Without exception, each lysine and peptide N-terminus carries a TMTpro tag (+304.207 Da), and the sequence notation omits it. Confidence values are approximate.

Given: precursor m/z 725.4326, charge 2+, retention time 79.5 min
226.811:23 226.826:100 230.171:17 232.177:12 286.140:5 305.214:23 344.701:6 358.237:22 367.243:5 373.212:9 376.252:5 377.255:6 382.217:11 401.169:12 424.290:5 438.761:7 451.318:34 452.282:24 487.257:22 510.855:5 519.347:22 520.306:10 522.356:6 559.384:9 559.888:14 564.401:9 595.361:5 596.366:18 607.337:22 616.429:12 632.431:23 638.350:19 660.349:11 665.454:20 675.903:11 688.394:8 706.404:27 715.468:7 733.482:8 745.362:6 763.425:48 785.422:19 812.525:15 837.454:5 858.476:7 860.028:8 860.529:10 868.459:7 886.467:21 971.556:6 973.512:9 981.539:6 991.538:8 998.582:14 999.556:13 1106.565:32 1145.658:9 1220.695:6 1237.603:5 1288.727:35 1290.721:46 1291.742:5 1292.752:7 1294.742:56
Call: FGEFTLK
ID confidence: confident
Mods: only the fixed ones
Molecular formula: C57[13C]14H110N10[15N]4O17
Error: -1.2 ppm
Share of listed intensity explained: 24%
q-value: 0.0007
Precursor neutral mass: 1448.851 Da
Residues whose order the peaks leave open: G2-E3
Peak labels: 451.318 (y1), 452.282 (b1), 305.214 (tag ion), 886.467 (b5), 665.454 (y3), 785.422 (b4), 638.350 (b3), 812.525 (y4), 998.582 (y6), 999.556 (b6), 564.401 (y2), 868.459 (b5-H2O), 858.476 (a5), 981.539 (b6-H2O), 971.556 (a6), 424.290 (a1)

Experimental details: The protein sample was treated with trypsin for digestion. The experiment used Orbitrap Fusion Lumos as its mass spectrometer.